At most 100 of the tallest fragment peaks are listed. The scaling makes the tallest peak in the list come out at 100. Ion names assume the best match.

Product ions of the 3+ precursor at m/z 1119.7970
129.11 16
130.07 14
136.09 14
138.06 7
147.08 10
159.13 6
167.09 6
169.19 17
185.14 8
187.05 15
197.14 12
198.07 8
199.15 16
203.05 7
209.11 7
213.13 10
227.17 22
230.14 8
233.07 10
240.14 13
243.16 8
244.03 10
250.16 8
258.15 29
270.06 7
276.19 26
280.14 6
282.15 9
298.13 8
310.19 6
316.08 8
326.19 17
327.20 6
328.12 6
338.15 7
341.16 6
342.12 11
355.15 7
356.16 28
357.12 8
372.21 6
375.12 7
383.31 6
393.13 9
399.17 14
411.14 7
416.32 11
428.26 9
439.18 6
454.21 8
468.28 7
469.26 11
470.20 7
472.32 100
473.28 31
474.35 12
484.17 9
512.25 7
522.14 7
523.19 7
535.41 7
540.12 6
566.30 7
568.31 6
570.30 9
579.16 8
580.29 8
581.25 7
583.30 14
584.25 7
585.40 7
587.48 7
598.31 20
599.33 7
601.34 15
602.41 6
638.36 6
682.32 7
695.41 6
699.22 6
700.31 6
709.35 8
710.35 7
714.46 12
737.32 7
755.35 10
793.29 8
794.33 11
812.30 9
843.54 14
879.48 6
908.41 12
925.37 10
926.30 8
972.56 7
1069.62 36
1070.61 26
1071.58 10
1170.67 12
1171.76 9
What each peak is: 147.08: y1 +K | 276.19: y2 +E | 472.32: y4 +PV | 601.34: y5 +E | 714.46: y6 +L | 843.54: y7 +E | 972.56: y8 +E | 1069.62: y9 +P | 1170.67: y10 +T | 512.25: b5 | 129.11: y1-H2O | 258.15: y2-H2O | 755.35: b8-H3PO4 | 925.37: b10-H3PO4 | 484.17: a5 | 812.30: b9-H3PO4 or b16-H2O^2+ | 473.28: y4 M+1 | 602.41: y5 M+1 | 1070.61: y9 M+1 | 1171.76: y10 M+1
What it could be:
#1 GSAES[+79.9663]PDEGITTTEGEGECEQTPEELEPVEK, 60%
#2 GS[+79.9663]AESPDEGITTTEGEGECEQTPEELEPVEK, 5%
#3 GSAESPDEGIT[+79.9663]TTEGEGECEQTPEELEPVEK, 5%
#4 GSAESPDEGITTT[+79.9663]EGEGECEQTPEELEPVEK, 5%
Same sequence; the site is what is uncertain.
Neutral mass: 3356.369 Da

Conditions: Sample organism: Mus musculus. Which instrument? Orbitrap Fusion Lumos. The fragment scans are low resolution (about ±0.5 m/z).